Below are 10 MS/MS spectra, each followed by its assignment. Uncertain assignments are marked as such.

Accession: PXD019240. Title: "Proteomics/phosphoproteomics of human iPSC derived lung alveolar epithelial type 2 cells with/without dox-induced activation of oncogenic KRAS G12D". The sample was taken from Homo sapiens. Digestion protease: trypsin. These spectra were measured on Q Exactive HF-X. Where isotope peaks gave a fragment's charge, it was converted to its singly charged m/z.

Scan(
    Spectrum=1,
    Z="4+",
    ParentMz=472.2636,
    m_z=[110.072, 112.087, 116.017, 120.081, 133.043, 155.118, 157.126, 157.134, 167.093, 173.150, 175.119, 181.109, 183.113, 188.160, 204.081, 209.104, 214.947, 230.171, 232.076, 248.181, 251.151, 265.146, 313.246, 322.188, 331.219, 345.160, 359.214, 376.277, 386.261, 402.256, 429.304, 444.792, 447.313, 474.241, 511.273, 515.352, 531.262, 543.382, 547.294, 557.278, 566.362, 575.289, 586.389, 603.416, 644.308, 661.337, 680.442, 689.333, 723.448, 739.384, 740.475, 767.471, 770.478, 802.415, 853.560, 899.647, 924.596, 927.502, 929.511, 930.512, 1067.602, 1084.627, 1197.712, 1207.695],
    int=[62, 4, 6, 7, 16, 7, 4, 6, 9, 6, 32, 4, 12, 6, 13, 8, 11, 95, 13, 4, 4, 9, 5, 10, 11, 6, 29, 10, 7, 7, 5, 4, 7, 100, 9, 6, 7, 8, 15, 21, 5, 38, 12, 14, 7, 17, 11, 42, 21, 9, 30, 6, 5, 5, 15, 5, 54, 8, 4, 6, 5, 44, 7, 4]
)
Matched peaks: 110.07 is immonium H, 112.09 is immonium R-NH3, 133.04 is immonium C(cam), 175.12 is y1, 181.11 is int. HA-CO, 204.08 is int. C[+57.0215]A-CO, 209.10 is int. HA, 230.17 is cleaved tag, 232.08 is int. C[+57.0215]A, 251.15 is int. IH, 322.19 is int. AIH, 331.22 is a1, 345.16 is int. LC[+57.0215]A, 359.21 is b1, 429.30 is int. AK[+229.1629], 474.24 is b2, 515.35 is y2-NH3, 547.29 is a3, 557.28 is b3-H2O, 566.36 is int. HAK[+229.1629], 575.29 is b3, 586.39 is y3-NH3, 603.42 is y3, 661.34 is a4, 689.33 is b4, 723.45 is y4-NH3, 740.48 is y4, 802.42 is b5, 853.56 is y5, 924.60 is y6, 1067.60 is y7-NH3, 1084.63 is y7, 1197.71 is y8
Best match: [+229.1629]-EDTNLC[+57.0215]AIHAK[+229.1629]R (very high, 99%)

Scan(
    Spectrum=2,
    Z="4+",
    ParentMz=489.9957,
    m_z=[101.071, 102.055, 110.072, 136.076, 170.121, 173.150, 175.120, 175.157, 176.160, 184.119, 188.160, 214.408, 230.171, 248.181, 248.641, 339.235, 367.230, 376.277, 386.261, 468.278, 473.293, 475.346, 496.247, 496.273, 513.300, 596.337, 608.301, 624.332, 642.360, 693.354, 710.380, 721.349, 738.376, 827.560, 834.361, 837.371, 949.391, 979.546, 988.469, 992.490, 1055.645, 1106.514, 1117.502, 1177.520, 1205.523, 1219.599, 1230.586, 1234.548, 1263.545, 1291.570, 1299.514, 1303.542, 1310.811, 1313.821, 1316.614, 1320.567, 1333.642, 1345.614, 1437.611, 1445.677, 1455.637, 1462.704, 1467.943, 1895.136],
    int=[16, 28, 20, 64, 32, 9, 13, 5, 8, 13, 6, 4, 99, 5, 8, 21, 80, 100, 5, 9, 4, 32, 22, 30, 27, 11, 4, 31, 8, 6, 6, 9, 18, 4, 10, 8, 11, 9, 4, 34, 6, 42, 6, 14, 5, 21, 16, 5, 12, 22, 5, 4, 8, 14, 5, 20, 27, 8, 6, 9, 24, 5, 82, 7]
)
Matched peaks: 101.07 is immonium Q, 102.06 is immonium E, 110.07 is immonium H, 136.08 is immonium Y, 184.12 is b1²⁺, 230.17 is cleaved tag, 248.64 is b2²⁺, 339.24 is a1, 367.23 is b1, 376.28 is y1, 468.28 is a2, 475.35 is y2, 496.27 is b2, 596.34 is a3, 624.33 is b3, 710.38 is a4, 721.35 is b4-NH3, 738.38 is b4, 988.47 is b6, 1106.51 is y8, 1177.52 is a8, 1205.52 is b8, 1219.60 is y9, 1316.61 is y10-NH3, 1333.64 is y10
Best match: [+229.1629]-HEQNIDC[+57.0215]GGGYVK[+229.1629] with a sodium ion in place of a proton (+21.982 Da) (unlocalised) (high, 90%)

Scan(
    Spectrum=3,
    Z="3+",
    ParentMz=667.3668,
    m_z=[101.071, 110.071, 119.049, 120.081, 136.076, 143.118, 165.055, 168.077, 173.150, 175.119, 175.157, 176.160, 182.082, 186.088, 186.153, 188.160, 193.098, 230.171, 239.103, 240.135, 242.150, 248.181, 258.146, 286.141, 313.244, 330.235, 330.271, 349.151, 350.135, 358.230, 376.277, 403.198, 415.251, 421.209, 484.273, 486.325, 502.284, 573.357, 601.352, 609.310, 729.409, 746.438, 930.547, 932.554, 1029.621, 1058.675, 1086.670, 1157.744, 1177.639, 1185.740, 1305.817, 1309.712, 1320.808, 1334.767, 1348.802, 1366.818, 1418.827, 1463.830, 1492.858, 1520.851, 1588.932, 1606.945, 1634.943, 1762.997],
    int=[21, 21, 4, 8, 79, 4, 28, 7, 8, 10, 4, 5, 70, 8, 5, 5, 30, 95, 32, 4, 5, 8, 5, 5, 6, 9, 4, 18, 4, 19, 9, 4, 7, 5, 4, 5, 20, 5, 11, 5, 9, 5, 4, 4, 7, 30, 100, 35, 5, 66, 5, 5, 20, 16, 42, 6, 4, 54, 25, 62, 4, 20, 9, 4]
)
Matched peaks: 101.07 is immonium Q, 136.08 is immonium Y, 182.08 is y1, 186.09 is int. QG, 230.17 is cleaved tag, 239.10 is y2, 242.15 is int. LQ, 286.14 is int. N[+0.9840]GL, 330.24 is a1, 349.15 is y3-H2O, 350.14 is y3-NH3, 358.23 is b1, 415.25 is b2, 484.27 is b3-H2O, 486.33 is int. QK[+229.1629], 502.28 is b3, 573.36 is a4, 601.35 is b4, 729.41 is b5, 1058.68 is a6, 1086.67 is b6, 1157.74 is a7, 1185.74 is b7, 1320.81 is a8, 1348.80 is b8, 1463.83 is b9, 1492.86 is a10, 1520.85 is b10
Best match: [+229.1629]-QGSVQK[+229.1629]VYN[+0.9840]GLQGY (high, 90%)

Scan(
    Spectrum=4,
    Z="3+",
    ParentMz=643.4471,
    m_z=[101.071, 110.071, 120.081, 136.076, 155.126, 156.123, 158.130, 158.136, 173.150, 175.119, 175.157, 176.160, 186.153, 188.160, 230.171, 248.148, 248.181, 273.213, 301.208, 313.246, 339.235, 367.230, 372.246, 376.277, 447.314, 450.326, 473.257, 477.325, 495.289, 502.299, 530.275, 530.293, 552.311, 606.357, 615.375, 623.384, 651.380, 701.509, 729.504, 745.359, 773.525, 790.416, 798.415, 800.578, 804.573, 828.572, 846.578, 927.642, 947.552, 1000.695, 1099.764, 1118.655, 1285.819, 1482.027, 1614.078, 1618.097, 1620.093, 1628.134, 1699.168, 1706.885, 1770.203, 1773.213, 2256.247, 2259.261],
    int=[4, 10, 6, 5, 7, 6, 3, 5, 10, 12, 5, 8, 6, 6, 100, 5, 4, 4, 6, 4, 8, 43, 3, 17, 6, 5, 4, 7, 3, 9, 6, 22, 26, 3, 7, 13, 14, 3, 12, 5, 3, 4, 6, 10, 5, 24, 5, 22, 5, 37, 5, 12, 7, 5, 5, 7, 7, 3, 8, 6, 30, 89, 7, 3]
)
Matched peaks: 230.17 is cleaved tag, 273.21 is a1, 301.21 is b1, 372.25 is b2, 376.28 is y1, 447.31 is y2, 701.51 is a3, 729.50 is b3, 800.58 is a4, 804.57 is y3, 828.57 is b4, 927.64 is b5, 1000.70 is y5, 1099.76 is y6
Best match: [+229.1629]-AAK[+229.1629]VVPVK[+229.1629]AK[+229.1629] isolated at M+1 (very high, 99%)

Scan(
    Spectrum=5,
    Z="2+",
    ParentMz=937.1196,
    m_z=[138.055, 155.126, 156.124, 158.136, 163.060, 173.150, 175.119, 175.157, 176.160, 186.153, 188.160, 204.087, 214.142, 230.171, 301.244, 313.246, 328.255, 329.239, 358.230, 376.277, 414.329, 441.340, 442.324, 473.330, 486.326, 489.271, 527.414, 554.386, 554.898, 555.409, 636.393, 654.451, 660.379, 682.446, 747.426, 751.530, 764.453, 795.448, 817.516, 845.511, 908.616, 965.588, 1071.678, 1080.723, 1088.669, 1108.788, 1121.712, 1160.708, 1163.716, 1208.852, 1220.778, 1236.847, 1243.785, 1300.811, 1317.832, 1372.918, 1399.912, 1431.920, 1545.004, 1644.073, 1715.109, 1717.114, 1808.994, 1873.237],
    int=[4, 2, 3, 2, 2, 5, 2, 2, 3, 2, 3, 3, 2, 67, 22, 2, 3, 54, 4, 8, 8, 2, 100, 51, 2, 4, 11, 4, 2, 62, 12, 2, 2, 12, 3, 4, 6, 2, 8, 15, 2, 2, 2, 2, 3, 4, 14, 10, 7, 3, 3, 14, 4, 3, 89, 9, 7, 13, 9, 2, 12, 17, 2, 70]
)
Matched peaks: 230.17 is cleaved tag, 301.24 is a1, 329.24 is b1, 376.28 is y1, 414.33 is a2, 442.32 is b2, 473.33 is y2, 486.33 is int. K[+229.1629]Q, 527.41 is a3, 554.39 is int. PVK[+229.1629], 554.90 is b6²⁺, 555.41 is b3, 636.39 is y3, 682.45 is int. PVK[+229.1629]Q, 747.43 is y4-NH3, 751.53 is b5, 764.45 is y4, 845.51 is int. PVK[+229.1629]QY, 1108.79 is b6, 1121.71 is y5, 1208.85 is a7, 1220.78 is y6, 1236.85 is b7, 1300.81 is y7-NH3, 1317.83 is y7, 1399.91 is b8
Best match: [+229.1629]-VLIPVK[+229.1629]QYPK[+229.1629] isolated at M+1 (very high, 99%)

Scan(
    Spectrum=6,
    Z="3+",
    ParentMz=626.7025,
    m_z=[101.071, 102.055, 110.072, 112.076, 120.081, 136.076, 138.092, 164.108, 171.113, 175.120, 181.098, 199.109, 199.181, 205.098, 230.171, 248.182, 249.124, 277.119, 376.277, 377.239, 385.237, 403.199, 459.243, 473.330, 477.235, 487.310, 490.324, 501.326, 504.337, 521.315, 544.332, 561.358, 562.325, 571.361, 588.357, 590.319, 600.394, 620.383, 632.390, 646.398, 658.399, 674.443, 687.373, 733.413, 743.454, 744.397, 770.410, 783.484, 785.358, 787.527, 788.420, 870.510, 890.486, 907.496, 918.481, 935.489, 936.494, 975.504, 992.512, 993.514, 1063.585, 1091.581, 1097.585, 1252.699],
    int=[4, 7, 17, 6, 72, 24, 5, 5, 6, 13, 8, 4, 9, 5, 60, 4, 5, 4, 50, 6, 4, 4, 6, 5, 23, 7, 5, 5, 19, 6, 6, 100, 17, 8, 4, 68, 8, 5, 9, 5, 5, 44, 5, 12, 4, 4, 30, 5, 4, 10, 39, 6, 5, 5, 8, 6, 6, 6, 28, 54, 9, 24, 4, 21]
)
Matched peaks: 101.07 is immonium Q, 120.08 is immonium F, 171.11 is int. IG, 181.10 is int. PT-H2O, 199.11 is int. PT, 205.10 is int. FG, 230.17 is cleaved tag, 249.12 is int. TF, 376.28 is y1, 403.20 is int. PTFG, 477.24 is b2, 487.31 is y2-NH3, 504.34 is y2, 544.33 is y3-NH3, 561.36 is y3, 562.33 is a3, 590.32 is b3, 674.44 is y4, 687.37 is b4, 770.41 is b5-H2O, 787.53 is y5, 788.42 is b5, 907.50 is a6, 935.49 is b6, 936.49 is b6 isotope, 992.51 is b7, 1063.59 is a8, 1091.58 is b8
Best match: [+229.1629]-SC[+57.0215]LPTFGVIIGQK[+229.1629] (very high, 99%)

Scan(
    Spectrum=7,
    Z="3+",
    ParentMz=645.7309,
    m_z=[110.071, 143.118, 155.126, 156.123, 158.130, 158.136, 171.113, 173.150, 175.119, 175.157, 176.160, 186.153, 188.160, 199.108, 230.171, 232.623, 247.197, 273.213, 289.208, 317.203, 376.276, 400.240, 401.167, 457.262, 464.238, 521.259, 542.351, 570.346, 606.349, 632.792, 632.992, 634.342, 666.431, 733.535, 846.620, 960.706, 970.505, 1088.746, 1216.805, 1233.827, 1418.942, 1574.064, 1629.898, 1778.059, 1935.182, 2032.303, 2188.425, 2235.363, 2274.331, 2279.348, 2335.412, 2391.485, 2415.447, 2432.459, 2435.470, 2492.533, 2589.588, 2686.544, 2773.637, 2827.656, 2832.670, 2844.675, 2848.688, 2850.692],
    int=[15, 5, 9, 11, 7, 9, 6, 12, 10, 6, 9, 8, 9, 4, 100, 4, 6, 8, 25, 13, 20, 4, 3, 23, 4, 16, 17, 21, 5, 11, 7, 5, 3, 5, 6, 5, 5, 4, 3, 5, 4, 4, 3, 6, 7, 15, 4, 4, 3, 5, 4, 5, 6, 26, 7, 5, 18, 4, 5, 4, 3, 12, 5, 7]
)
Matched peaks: 175.12 is y1, 230.17 is cleaved tag, 666.43 is y6, 1216.81 is y9-NH3, 1233.83 is y9, 1935.18 is precursor
Best match: NDK[+229.1629]DK[+229.1629]PLPPLLAR (very low, 35%); or [+229.1629]-GNK[+229.1629]YLAK[+229.1629]PGGSR (very low, 5%)

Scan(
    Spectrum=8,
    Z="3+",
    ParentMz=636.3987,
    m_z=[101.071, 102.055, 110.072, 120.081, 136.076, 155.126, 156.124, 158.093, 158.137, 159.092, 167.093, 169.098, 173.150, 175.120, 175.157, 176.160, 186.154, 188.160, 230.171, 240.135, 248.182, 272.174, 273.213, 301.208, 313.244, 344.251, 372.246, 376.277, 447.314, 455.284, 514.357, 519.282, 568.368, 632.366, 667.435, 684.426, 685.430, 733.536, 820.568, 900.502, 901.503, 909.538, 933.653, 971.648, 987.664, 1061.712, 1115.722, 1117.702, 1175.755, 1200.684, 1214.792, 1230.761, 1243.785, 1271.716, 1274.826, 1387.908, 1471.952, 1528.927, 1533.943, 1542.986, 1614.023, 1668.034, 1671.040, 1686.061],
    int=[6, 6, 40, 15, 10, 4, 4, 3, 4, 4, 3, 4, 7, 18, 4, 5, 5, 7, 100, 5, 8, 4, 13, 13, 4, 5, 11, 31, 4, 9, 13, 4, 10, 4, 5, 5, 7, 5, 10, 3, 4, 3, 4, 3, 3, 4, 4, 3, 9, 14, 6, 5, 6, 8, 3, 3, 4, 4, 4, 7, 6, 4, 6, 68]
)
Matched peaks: 101.07 is immonium Q, 230.17 is cleaved tag, 273.21 is a1, 301.21 is b1, 344.25 is a2, 372.25 is b2, 376.28 is y1, 455.28 is b3-CH4SO, 519.28 is b3, 568.37 is b4-CH4SO, 632.37 is b4, 667.44 is b5-CH4SO, 733.54 is y2, 820.57 is y3, 909.54 is b7-CH4SO, 933.65 is y4, 1061.71 is y5, 1175.76 is y6, 1274.83 is y7, 1387.91 is y8
Best match: [+229.1629]-AAM[+15.9949]IVNQLSK[+229.1629]K[+229.1629] isolated at M+1 (very high, 99%)

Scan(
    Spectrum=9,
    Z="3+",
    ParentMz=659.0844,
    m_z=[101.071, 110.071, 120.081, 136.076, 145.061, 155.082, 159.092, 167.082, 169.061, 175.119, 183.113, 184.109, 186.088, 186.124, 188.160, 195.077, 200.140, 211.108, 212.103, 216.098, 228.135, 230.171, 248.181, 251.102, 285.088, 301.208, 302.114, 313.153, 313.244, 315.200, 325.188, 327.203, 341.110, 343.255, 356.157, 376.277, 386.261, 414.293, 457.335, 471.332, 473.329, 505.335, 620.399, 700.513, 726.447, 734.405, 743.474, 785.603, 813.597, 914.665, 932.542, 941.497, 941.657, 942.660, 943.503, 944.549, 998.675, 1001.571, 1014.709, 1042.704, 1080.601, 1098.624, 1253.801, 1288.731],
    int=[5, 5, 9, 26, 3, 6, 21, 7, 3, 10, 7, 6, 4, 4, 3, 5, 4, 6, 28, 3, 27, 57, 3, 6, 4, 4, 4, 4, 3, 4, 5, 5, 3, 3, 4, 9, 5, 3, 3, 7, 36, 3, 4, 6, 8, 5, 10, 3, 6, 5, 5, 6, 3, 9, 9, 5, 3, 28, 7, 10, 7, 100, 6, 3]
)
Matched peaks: 101.07 is immonium Q, 120.08 is immonium F, 230.17 is cleaved tag, 343.26 is b1, 376.28 is y1, 471.33 is b4²⁺, 473.33 is y2, 620.40 is y3, 700.51 is b2, 785.60 is a3, 813.60 is b3, 932.54 is y6, 941.66 is b4, 942.66 is b4 isotope, 1014.71 is a5, 1042.70 is b5, 1253.80 is b7
Best match: [+229.1629]-IK[+229.1629]LQTPNTFPK[+229.1629] isolated at M+1 (very high, 99%)

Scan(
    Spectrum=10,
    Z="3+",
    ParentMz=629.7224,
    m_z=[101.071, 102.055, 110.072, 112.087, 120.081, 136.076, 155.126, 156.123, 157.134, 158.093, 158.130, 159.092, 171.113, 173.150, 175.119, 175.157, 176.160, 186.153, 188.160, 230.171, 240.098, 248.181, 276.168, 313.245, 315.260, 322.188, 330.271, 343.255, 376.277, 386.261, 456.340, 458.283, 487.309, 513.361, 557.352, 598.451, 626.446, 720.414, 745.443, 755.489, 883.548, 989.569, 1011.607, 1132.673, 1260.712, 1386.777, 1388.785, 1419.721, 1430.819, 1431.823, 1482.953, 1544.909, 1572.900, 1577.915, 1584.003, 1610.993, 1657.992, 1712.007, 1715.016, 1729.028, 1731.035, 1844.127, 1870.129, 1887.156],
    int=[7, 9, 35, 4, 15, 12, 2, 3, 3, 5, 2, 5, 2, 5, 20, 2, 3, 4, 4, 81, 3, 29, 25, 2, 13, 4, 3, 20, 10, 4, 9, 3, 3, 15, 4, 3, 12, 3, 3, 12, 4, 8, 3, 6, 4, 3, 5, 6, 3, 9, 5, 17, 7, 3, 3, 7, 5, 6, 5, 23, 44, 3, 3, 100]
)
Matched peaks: 101.07 is immonium Q, 102.06 is immonium E, 112.09 is immonium R-NH3, 158.09 is y1-NH3, 175.12 is y1, 230.17 is cleaved tag, 276.17 is y2, 315.26 is a1, 343.26 is b1, 456.34 is b2, 513.36 is b3, 598.45 is a4, 626.45 is b4, 745.44 is y4-NH3, 755.49 is b5, 883.55 is b6, 1011.61 is b7, 1260.71 is y8, 1430.82 is y10, 1431.82 is y10 isotope, 1610.99 is b10
Best match: [+229.1629]-ILGLEQQLK[+229.1629]ETR isolated at M+1 (very high, 99%)